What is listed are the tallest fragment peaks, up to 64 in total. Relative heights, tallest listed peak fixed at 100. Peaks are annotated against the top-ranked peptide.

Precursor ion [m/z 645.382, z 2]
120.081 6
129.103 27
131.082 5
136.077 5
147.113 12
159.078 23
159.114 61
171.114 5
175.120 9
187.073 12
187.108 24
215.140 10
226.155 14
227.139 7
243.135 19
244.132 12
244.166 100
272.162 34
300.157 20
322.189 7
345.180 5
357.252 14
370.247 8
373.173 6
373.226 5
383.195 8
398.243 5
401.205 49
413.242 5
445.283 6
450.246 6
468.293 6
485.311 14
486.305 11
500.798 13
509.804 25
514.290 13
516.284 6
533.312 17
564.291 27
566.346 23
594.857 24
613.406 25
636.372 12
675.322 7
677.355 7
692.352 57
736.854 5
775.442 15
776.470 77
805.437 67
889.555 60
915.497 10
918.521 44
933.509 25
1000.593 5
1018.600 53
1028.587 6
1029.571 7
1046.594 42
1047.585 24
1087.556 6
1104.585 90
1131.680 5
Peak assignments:
129.103: y1-18
131.082: a2
136.077: imm Y
147.113: y1
159.078: b2
171.114: internal GL
215.140: internal LE-28
226.155: y2-18
227.139: y2-17
243.135: internal LE
244.166: y2
272.162: b3
300.157: internal GLE
357.252: y3
370.247: internal KQL
383.195: b4-18
401.205: b4
413.242: internal GLEI
445.283: y7^2
485.311: y4
500.798: y8-18^2
509.804: y8^2
514.290: b5
533.312: internal IYKQ
566.346: y9^2
594.857: y10^2
613.406: y5
636.372: parent-18^2
677.355: b6
776.470: y6
889.555: y7
915.497: b8-18
933.509: b8
1000.593: y8-18
1018.600: y8
1028.587: b9-18
1029.571: b9-17
1046.594: b9
1131.680: y9
Putative peptide: TGLEIYKQLPK (almost certain, 99%)
Mods: none | Molecular formula: C60H100N14O17 | Calculated mass: 1288.7391 Da | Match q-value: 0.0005 | Source protein: CO dehydrogenase/acetyl-CoA synthase delta subunit, TIM barrel (DEACI_1303, A0A8S0VXF1) | Residues: 4-14 | Cleavage: one end was not made by the enzyme | Order not shown by the fragments: none

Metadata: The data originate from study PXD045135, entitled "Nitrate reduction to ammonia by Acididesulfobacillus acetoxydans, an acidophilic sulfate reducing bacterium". Taxonomy: Acididesulfobacillus acetoxydans. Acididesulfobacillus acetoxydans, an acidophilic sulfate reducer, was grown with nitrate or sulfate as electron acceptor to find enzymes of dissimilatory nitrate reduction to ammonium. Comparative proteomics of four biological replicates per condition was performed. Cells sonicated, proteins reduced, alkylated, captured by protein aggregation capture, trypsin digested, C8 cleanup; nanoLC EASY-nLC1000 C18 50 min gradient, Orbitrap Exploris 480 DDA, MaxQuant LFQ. Recorded for this sample: strain: DSM 29876; material: cells; medium: anoxic basal medium with glycerol and yeast extract; time: mid-exponential phase; treatment: sulfate as electron acceptor (20 mM sulfate). Digestion of the proteins employed trypsin. Peptides were fragmented with HCD and the spectra were recorded on Orbitrap Exploris 480.